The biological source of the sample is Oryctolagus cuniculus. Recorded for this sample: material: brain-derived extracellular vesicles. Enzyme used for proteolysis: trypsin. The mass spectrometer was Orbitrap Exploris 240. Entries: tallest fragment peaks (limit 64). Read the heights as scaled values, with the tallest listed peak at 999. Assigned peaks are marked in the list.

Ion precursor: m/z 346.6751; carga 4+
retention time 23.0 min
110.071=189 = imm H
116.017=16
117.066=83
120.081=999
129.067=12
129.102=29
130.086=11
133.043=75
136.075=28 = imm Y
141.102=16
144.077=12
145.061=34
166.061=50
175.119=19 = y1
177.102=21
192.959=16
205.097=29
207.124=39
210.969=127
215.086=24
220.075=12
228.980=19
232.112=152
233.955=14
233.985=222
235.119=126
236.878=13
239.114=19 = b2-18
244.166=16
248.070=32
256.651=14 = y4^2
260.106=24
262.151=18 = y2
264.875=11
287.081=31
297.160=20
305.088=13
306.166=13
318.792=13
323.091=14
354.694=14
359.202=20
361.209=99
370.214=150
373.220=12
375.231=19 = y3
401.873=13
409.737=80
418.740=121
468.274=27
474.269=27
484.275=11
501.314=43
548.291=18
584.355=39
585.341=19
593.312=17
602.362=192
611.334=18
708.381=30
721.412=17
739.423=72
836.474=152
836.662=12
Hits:
1) QQYEHSVHISR, probability 90%
Precursor mass error: +1.6 ppm
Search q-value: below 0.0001
Protein match: SEC14 like lipid binding 2 (SEC14L2, G1SDB9)
Neutral mass: 1382.671 Da
Stretches of unproven order: Q1-V7